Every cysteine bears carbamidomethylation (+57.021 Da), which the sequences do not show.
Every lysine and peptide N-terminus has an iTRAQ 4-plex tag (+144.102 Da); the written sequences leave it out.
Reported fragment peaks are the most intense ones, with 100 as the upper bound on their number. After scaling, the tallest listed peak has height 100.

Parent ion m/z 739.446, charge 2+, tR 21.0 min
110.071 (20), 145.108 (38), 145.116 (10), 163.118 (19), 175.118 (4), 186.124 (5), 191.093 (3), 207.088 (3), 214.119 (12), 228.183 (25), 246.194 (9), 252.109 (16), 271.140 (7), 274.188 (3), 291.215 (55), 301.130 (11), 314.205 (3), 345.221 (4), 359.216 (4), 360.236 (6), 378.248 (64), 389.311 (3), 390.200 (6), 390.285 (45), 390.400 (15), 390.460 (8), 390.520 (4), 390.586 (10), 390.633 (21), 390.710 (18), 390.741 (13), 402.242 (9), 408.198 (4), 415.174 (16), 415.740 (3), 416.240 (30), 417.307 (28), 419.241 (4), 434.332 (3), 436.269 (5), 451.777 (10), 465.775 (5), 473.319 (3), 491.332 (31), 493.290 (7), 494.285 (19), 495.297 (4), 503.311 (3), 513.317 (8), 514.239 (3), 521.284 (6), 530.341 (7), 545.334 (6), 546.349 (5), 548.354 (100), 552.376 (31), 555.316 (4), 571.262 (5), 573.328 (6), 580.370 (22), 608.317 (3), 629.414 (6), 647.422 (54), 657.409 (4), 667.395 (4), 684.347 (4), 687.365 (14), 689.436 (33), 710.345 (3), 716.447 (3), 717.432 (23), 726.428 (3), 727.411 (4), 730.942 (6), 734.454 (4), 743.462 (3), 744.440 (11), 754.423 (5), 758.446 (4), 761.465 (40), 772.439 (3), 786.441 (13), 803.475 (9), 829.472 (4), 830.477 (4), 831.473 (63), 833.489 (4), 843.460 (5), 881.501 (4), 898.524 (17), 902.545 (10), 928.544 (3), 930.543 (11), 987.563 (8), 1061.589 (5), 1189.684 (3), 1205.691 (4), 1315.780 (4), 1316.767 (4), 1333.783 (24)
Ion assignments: y1 +K 291.22, y2 +S 378.25, y3 +L 491.33, y4 +G 548.35, y5 +V 647.42, y6 +N 761.47, y7 +H 898.52, y8 +Y 1061.59, b1 +K 417.31, b2 +Y 580.37, b3 +H 717.43, b4 +N 831.47, b4 2+ 416.24, b5 +V 930.54, b5 2+ 465.78, b6 +G 987.56, b6 2+ 494.29, y1-NH3 274.19, y2-H2O 360.24, y3-H2O 473.32, y4-H2O 530.34, y5-H2O 629.41, y6-NH3 744.44, y7-NH3 881.50, a1 389.31, a2 552.38, a3 689.44, a4 803.48, a5 902.55, int(NV-CO) 186.12, int(NV) 214.12, int(HN) 252.11, int(NVG) 271.14, int(YH) 301.13, int(HNVG) 408.20, int(YHN) 415.17, int(YHNV) 514.24, H immonium 110.07, whole tag 145.11
Proposed peptides:
* KYHNVGLSK (0.99)
Chemical formula: C59[13C]9H112N17[15N]3O16; Bonds covered: 8 of 8; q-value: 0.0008; Protein match: Heterogeneous nuclear ribonucleoprotein D0 (HNRNPD, Q14103); Neutral mass: 1476.877 Da; Stretches of unproven order: none

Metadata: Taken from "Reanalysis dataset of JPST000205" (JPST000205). The material is from Homo sapiens. Recorded for this sample: strain: HCT116; material: cells; health: colorectal cancer; itraq mix: metastatic clone (116, 117) vs non-metastatic parent clone (114, 115). The sample was digested using trypsin. Mass spectrometer: LTQ Orbitrap Velos.